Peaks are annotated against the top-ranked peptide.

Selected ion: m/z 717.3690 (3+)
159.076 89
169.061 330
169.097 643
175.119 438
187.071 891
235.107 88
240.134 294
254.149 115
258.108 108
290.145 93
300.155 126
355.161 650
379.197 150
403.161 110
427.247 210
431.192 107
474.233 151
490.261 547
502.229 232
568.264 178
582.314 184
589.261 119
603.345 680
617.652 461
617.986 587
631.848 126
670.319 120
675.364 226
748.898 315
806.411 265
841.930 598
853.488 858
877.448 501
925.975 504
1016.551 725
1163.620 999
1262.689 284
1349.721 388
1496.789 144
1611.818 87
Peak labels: none
First choice: unknown
Observed mass: 2149.085 Da

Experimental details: Proteins were digested with trypsin. Acquisition: HCD on Q Exactive HF.